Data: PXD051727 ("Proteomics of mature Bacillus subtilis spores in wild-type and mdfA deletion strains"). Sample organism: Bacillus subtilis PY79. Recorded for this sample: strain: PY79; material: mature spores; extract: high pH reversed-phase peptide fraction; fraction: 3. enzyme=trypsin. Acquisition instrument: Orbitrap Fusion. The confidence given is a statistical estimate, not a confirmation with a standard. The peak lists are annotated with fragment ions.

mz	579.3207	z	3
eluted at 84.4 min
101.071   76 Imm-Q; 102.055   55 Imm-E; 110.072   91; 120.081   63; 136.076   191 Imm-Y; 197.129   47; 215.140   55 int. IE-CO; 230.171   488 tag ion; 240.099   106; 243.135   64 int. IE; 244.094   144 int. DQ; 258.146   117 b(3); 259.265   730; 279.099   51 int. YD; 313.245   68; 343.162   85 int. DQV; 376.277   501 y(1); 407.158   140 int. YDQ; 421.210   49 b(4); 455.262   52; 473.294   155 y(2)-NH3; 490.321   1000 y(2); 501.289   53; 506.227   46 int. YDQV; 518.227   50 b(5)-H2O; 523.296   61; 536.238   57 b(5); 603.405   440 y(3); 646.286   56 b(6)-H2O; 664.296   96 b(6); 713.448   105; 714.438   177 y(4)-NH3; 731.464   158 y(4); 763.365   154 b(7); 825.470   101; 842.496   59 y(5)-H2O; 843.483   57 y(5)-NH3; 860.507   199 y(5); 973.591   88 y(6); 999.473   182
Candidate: SGLYDQVIEQLNK[TMT6plex] 0.99
Calculated monoisotopic mass: 1734.9355 Da; Precursor mass error: +2.7 ppm; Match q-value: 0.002; Protein match: Probable NADH-dependent butanol dehydrogenase 1 (yugJ, O05239); Residues the ladder does not order: S1-L3